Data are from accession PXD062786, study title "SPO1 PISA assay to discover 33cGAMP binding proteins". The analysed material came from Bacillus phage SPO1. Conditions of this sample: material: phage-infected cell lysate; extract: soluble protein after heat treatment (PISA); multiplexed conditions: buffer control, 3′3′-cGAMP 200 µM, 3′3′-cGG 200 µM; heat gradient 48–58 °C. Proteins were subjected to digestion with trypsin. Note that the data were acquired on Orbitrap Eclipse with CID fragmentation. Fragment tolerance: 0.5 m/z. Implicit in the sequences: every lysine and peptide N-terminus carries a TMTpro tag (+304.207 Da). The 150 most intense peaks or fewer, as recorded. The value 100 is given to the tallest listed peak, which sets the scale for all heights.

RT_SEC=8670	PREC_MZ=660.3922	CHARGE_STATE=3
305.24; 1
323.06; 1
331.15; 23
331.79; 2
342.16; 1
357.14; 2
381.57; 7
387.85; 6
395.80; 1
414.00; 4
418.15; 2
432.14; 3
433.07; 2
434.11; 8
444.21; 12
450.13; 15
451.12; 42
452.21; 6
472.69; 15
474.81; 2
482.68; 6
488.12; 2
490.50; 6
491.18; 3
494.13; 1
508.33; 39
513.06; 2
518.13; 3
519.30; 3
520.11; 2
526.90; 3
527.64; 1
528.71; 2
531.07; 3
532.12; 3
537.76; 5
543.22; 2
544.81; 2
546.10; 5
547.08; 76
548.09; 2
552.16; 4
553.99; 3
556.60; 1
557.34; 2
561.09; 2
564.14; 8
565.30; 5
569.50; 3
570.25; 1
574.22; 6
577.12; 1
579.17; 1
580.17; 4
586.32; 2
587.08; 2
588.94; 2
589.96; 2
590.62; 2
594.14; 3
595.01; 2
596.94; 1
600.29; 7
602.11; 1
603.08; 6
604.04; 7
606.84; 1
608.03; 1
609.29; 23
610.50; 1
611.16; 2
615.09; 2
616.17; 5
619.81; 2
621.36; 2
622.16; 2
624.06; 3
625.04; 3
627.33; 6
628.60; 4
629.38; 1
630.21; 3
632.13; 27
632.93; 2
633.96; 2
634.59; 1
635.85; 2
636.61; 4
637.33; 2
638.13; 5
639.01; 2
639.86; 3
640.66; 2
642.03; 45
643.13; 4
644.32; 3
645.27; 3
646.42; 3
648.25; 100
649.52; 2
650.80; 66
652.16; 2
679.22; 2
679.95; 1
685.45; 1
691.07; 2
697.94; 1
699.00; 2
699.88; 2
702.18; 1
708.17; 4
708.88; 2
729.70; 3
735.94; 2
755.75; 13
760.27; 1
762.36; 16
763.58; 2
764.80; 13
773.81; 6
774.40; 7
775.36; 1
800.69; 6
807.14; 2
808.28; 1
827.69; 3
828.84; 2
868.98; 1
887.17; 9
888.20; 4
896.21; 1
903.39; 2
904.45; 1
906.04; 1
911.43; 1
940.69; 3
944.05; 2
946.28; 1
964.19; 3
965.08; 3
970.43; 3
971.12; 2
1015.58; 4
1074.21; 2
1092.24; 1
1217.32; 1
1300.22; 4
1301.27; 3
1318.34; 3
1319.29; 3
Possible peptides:
1. DAVAIIGAN[Deamidated]STPLK (prob. 0.90)
Mods: deamidation on N9 | Precursor mass error: -2.4 ppm | Share of listed intensity explained: 43% | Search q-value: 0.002 | Order not shown by the fragments: D1-A2, V3-I5, N9-S10, T11-P12
Fragment ions:
m/z 451.12: y1
m/z 564.14: y2
m/z 762.36: y4
m/z 547.08: y8 2+
m/z 491.18: b2
m/z 774.40: b5
m/z 887.17: b6
m/z 444.21: b6 2+
m/z 472.69: b7 2+
m/z 1015.58: b8
m/z 508.33: b8 2+
m/z 609.29: b10 2+
m/z 764.80: b13 2+
m/z 434.11: y1-NH3
m/z 755.75: b13-H2O 2+
m/z 331.15: y3 2+ or b4 2+
m/z 650.80: b11-H2O 2+ or y10-H2O 2+
m/z 452.21: y1 M+1
m/z 775.36: b5 M+1
m/z 888.20: b6 M+1